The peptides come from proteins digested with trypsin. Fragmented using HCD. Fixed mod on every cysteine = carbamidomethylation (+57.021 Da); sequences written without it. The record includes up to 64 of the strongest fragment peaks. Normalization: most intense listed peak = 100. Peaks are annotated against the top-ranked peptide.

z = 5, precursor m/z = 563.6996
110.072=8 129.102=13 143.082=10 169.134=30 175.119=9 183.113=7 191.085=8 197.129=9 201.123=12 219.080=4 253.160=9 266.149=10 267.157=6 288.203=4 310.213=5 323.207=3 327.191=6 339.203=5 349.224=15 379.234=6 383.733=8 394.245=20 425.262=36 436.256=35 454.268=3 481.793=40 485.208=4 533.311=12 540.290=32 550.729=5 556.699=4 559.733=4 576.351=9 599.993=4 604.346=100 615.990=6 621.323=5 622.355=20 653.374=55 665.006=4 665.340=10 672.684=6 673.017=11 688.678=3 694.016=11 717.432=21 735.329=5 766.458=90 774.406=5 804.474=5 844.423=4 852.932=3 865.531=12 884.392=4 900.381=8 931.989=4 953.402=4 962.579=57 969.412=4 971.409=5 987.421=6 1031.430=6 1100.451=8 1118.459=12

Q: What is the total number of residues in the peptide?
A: Length: 25 residues.

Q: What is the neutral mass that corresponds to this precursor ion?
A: The value is 2813.462 Da, the product of (m/z − 1.00728) and 5.

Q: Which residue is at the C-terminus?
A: R = arginine.

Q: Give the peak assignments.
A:
mz,ion
175.119,y1 +R
288.203,y2 +L
425.262,y3 +H
540.290,y4 +D
653.374,y5 +L
327.191,y5++
766.458,y6 +L
383.733,y6++
865.531,y7 +V
962.579,y8 +P
481.793,y8++
774.406,y13++
621.323,y16+++ +SNL
665.006,y17+++ +M
694.016,y18+++ +S
454.268,b4
622.355,b6 +PA
339.203,b3-H2O
436.256,b4-H2O
533.311,b5-H2O
267.157,b5-H2O++
604.346,b6-H2O
717.432,b7-H2O
844.423,b16-H2O++
201.123,a2
169.134,internal PV-CO
191.085,internal SM-CO
197.129,internal PV
219.080,internal SM
266.149,internal PPA
310.213,internal PVL
323.207,internal KPP
379.234,internal PPAL
394.245,internal KPPA
110.072,imm. H
665.340,y17+++ M+1

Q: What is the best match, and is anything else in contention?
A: EVKPPALSMSNLHEATM[Oxidation]PVLLDHLR 90% / EVKPPALSM[Oxidation]SNLHEATMPVLLDHLR 10%
Too few site-determining ions to place the modification firmly.